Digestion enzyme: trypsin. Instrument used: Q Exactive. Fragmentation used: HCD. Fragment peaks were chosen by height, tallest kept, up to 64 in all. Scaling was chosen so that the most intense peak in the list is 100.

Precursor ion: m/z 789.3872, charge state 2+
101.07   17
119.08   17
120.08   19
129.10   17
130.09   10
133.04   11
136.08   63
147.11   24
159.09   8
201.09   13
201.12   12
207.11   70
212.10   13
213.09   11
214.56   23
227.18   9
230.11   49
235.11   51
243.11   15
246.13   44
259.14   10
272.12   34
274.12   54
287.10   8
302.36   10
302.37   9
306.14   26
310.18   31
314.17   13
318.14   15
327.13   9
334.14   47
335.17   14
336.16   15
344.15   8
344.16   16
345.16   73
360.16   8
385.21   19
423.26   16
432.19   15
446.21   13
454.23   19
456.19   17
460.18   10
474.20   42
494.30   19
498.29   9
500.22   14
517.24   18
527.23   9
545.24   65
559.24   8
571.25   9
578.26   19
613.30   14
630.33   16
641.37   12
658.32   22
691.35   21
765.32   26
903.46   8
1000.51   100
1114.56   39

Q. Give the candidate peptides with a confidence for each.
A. AYTQNPDFFALYK
Posterior probability: 99%

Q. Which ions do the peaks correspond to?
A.
mz,ion
101.07,immonium Q
120.08,immonium F
129.10,y1-H2O
130.09,y1-NH3
136.08,immonium Y
147.11,y1
207.11,a2
235.11,b2
310.18,y2
318.14,b3-H2O
327.13,int. NPD
336.16,b3
344.16,int. TQN
360.16,int. PDF
423.26,y3
446.21,b4-H2O
474.20,int. NPDF
494.30,y4
578.26,b5
613.30,y10-NH3(2+)
641.37,y5
691.35,int. PDFFAL
903.46,y7
1000.51,y8
1114.56,y9

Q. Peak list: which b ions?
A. b2, b3 and b5.